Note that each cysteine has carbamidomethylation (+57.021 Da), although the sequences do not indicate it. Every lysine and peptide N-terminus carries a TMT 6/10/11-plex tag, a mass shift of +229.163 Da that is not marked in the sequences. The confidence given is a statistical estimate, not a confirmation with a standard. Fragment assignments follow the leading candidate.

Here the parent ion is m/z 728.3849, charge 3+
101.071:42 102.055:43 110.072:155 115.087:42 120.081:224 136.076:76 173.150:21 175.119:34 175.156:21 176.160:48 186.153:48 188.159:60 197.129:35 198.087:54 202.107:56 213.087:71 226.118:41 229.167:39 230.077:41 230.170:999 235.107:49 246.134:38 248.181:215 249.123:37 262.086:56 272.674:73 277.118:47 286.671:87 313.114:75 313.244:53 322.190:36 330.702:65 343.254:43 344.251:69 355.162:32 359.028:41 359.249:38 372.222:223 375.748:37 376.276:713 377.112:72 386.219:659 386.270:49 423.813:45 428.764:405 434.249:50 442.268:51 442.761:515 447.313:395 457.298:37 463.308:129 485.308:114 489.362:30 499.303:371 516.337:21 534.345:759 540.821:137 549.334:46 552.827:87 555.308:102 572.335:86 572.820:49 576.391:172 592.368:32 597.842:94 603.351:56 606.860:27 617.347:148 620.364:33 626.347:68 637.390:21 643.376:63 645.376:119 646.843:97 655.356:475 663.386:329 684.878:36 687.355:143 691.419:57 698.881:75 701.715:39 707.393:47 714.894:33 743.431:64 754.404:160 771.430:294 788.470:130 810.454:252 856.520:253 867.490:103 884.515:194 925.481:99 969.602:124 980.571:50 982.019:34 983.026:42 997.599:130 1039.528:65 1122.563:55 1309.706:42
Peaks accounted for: 376.28 -> y1 +K; 447.31 -> y2 +A; 534.35 -> y3 +S; 663.39 -> y4 +E; 810.45 -> y5 +F; 925.48 -> y6 +D; 1039.53 -> y7 +N; 386.27 -> b1 +R; 572.34 -> b3 +GE; 286.67 -> b3²⁺; 643.38 -> b4 +A; 322.19 -> b4²⁺; 771.43 -> b5 +Q; 386.22 -> b5²⁺; 884.52 -> b6 +L; 442.76 -> b6²⁺; 997.60 -> b7 +L; 499.30 -> b7²⁺; 572.82 -> b8²⁺ +M(ox); 687.36 -> b10²⁺ +ND; 359.25 -> y1-NH3; 516.34 -> y3-H2O; 645.38 -> y4-H2O; 1122.56 -> y8-CH4SO; 555.31 -> b3-NH3; 626.35 -> b4-NH3; 754.40 -> b5-NH3; 867.49 -> b6-NH3; 434.25 -> b6-NH3²⁺; 980.57 -> b7-NH3; 1309.71 -> b10-CH4SO; 743.43 -> a5; 856.52 -> a6; 969.60 -> a7; 230.08 -> internal-ND; 249.12 -> internal-FE-CO; 262.09 -> internal-M(ox)N; 277.12 -> internal-FE; 377.11 -> internal-M(ox)ND; 101.07 -> imm. Q; 102.06 -> imm. E; 120.08 -> imm. F; 230.17 -> whole tag
Plausible peptides: {"RGEAQLLM(ox)NDFESAK": 0.90}
Formula: C88[13C]8H157N23[15N]2O30S
Precursor mass error: -5.9 ppm
Bonds covered: 13 of 14
Organism: Mus musculus
Precursor neutral mass: 2182.133 Da
Stretches of unproven order: G2-E3

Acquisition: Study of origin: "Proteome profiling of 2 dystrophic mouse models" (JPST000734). The sample comes from Mus musculus. Recorded for this sample: strain: C57BL/6 background; material: tibialis anterior muscle; health: mixed: healthy and Duchenne muscular dystrophy models; multiplexed genotypes: wild type, mdx, mdx52 (3 mice each); fraction: IEF fraction 65. The digestion used trypsin. Acquired on Q Exactive with HCD.